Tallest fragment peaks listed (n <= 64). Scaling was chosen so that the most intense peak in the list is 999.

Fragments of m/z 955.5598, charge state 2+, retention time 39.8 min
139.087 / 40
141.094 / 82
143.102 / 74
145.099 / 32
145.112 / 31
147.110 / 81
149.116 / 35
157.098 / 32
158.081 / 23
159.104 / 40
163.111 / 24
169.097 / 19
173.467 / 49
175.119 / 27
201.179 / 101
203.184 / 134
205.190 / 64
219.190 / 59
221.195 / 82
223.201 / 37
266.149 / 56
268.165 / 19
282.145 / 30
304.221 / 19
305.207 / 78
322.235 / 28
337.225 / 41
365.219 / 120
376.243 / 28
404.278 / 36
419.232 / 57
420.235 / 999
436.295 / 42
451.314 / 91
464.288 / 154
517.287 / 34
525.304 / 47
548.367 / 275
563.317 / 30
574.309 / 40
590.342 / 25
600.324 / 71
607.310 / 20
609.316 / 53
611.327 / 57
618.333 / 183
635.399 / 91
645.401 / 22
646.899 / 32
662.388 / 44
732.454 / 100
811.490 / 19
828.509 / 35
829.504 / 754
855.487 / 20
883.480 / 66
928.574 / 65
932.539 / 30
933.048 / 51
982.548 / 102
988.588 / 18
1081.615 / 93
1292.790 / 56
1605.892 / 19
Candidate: (itraq8)-DPTPPAVVPPSPK(itraq8)
ID confidence: almost certain, 99%
Modifications: an iTRAQ 8-plex tag on the N-terminus and an iTRAQ 8-plex tag on K13; Chemical formula: C74[13C]14H144N20[15N]2O24; Precursor error: -4.4 ppm; Matched intensity: 66%; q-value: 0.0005
Explained peaks:
451.314  y1
548.367  y2
635.399  y3
732.454  y4
829.504  y5
928.574  y6
1292.790  y10
646.899  y10++
420.235  b1
517.287  b2
618.333  b3
883.480  b6
982.548  b7
1081.615  b8
811.490  y5-H2O
600.324  b3-H2O
590.342  a3
855.487  a6
169.097  internal-PA
266.149  internal-PPA
268.165  internal-PAV
282.145  internal-PPS
365.219  internal-PPAV
464.288  internal-PPAVV
563.317  internal-PTPPAV

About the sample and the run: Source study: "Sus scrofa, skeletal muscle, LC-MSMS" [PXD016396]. Taxon: Sus scrofa domesticus. Conditions of this sample: run type: fraction series; strain: Duroc x Landrace x Large White crossbred; material: longissimus dorsi skeletal muscle; multiplexed diets: control (1.31% lysine), lysine deficiency (0.83% lysine), lysine rescue, pooled reference; fraction: 14. Proteolysis was carried out with trypsin. Setup: Orbitrap Fusion, HCD.